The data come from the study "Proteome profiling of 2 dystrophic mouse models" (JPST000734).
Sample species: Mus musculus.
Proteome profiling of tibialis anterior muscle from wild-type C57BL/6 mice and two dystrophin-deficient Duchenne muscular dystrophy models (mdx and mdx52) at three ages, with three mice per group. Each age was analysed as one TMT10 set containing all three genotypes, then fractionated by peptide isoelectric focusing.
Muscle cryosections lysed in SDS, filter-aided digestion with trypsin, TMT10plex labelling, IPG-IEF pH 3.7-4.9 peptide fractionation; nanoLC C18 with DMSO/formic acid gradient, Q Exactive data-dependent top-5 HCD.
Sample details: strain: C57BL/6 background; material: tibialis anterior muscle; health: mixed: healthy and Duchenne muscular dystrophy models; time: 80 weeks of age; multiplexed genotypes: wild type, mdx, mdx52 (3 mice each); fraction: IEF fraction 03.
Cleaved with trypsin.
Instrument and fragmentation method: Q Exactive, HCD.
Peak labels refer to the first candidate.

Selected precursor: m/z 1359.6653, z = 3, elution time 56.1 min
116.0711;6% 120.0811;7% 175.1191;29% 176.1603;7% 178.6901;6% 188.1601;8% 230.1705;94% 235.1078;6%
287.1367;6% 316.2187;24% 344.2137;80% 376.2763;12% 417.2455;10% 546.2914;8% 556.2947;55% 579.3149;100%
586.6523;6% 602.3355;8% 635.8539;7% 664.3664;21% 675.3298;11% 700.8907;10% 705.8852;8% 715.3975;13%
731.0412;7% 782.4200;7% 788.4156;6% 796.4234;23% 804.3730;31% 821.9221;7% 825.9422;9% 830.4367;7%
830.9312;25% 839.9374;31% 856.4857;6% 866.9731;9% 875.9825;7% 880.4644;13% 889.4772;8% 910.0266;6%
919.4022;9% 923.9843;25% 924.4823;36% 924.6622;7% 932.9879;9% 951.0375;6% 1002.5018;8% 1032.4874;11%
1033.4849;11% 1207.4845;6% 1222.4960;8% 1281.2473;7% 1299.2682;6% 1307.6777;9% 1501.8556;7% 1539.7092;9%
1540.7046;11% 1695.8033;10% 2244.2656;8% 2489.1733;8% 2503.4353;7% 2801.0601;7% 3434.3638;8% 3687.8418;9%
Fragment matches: 175.12 = y1 +R, 417.25 = y3 +LE, 546.29 = y4 +E, 675.33 = y5 +E, 804.37 = y6 +E, 919.40 = y7 +D, 1032.49 = y8 +L, 1539.71 = y13, 1695.80 = y15 +GV, 344.21 = b1 +(+229.16)-N, 556.29 = b3 +PD, 579.31 = b6^2 +K(+229.16)ED, 635.85 = b7^2 +L, 664.37 = b8^2 +G, 796.42 = b10^2 +TY, 839.94 = b11^2 +S, 889.48 = b12^2 +V, 932.99 = b13^2 +S, 287.14 = y2-NH3, 705.89 = b9-H2O^2, 830.93 = b11-H2O^2, 880.46 = b12-H2O^2, 923.98 = b13-H2O^2, 924.48 = b13-NH3^2, 316.22 = a1, 235.11 = SF internal, 602.34 = DK(+229.16)E internal, 120.08 = Imm-F, 230.17 = cleaved tag, 1033.48 = y8 13C, 1540.70 = y13 13C
Possible sequences:
1. (+229.16)-NPDK(+229.16)EDLGTYSVSVSDTDGVSSSFVLDEEELER, 50%
2. (+229.16)-NPDK(+229.16)EDIGTYSVSVSDTDGVSSSFVLDEEELER, 50%
These differ only by I and L, which have the same mass.
Precursor neutral mass: 4075.974 Da